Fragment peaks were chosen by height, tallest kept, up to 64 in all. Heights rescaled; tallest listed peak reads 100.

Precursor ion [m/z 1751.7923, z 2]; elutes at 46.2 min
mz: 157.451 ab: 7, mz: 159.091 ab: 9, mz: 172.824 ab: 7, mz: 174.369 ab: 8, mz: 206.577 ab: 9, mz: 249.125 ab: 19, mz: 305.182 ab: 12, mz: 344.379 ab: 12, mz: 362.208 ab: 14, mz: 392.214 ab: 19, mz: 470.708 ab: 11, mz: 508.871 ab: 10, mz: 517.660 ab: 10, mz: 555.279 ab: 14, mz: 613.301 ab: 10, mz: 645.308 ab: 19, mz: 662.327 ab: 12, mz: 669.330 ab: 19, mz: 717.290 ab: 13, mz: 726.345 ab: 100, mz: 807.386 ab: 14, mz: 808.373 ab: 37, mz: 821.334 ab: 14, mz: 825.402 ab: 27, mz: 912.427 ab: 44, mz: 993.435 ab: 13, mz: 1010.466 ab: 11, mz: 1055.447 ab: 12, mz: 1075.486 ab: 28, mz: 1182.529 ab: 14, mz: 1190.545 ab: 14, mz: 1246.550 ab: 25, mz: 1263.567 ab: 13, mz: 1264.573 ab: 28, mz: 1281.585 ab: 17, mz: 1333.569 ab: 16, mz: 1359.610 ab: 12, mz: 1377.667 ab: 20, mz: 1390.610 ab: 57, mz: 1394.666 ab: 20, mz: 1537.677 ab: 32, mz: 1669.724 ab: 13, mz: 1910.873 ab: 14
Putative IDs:
- TFLWNYGQGDVLPTGGQMFGSGNYWGGGYSSAK [firm]
Monoisotopic mass: 3501.5724 Da | Precursor mass error: -0.7 ppm | Backbone bonds with an ion: 19 of 32 | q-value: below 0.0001 | Order not shown by the fragments: T1-F2, W4-N5, G7-Q8, G9-D10, P13-M18, G22-N23, S31-K33
Peaks accounted for:
Imm-W	159.091
b2	249.125
y3	305.182
b3	362.208
y4	392.214
y5	555.279
b5-NH3	645.308
b5	662.327
y7	669.330
y8	726.345
b6-H2O	807.386
b6-NH3	808.373
b6	825.402
y9	912.427
b8-NH3	993.435
b8	1010.466
y10	1075.486
b10	1182.529
y12	1246.550
b11-H2O	1263.567
b11-NH3	1264.573
b11	1281.585
y13	1333.569
b12-NH3	1377.667
y14	1390.610
b12	1394.666
y15	1537.677

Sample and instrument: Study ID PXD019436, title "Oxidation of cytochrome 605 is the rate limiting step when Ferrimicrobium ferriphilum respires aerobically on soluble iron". Source organism: Ferrimicrobium acidiphilum DSM 19497. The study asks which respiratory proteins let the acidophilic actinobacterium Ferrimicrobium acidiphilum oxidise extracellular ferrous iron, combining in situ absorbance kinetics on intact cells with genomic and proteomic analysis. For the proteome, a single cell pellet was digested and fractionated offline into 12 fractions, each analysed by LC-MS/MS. Enzyme used for proteolysis: trypsin. Acquired on Orbitrap Fusion with HCD.